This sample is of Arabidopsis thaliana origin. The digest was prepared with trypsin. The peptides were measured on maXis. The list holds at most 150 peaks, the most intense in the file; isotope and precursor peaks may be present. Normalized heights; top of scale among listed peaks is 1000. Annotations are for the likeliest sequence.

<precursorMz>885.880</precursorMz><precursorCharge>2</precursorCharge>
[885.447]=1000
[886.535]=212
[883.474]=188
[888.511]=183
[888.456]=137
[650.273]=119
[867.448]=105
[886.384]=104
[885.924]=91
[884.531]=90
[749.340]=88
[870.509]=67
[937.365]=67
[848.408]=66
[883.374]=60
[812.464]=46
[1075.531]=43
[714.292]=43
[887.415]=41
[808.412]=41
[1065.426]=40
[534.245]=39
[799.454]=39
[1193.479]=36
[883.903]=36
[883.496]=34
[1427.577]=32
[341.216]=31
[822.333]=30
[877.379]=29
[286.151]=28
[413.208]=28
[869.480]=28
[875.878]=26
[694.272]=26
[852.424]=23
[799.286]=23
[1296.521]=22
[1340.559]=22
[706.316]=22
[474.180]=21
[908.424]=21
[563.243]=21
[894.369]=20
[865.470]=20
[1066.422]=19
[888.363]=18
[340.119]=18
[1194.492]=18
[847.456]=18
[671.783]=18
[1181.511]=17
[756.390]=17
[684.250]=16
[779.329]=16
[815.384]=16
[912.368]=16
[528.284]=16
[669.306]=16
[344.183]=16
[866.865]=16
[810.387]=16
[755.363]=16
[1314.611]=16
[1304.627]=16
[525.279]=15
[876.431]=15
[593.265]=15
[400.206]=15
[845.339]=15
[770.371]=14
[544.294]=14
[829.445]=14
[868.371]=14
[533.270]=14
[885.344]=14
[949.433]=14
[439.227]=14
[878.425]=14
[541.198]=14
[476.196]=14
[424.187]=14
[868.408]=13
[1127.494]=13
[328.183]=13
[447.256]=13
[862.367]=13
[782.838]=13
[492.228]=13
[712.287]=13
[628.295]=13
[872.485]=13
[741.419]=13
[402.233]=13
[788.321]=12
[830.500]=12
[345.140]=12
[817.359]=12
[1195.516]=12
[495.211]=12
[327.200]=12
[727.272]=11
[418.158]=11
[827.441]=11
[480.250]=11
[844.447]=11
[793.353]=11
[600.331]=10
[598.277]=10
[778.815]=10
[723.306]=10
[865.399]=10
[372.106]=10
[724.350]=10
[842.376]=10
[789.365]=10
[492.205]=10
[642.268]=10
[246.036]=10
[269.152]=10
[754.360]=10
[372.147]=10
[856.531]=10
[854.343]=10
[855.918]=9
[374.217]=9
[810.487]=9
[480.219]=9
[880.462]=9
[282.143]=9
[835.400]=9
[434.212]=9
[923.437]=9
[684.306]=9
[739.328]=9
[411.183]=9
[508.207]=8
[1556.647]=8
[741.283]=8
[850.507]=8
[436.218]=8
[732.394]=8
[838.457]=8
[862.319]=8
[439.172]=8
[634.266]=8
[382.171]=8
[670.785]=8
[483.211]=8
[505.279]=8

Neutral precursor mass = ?
1769.745 Da, calculated as (m/z − 1.00728) × 2.

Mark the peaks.
374.217  y3
534.245  y4
694.272  y5
822.333  y6
937.365  y7
1065.426  y8
1193.479  y9
1340.559  y10
670.785  y10 2+
1427.577  y11
714.292  y11 2+
1556.647  y12
778.815  y12 2+
344.183  b3
949.433  b8
413.208  b4-H2O
817.359  b7-NH3
877.379  precursor-NH3 2+
1066.422  y8 M+1
1194.492  y9 M+1

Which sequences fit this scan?
#1 TLESFQQDQC[Carbamidomethyl]C[Carbamidomethyl]QAR: 99%

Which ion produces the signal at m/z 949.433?
It is b8 at m/z 949.433: the first 8 residues (TLESFQQD), charge 1+.

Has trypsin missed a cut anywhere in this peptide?
Missed sites: 0.

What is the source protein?
Kinesin-like protein KIN-5C (KIN5C, P82266), residues 916 to 929 (shared; other genes: 2).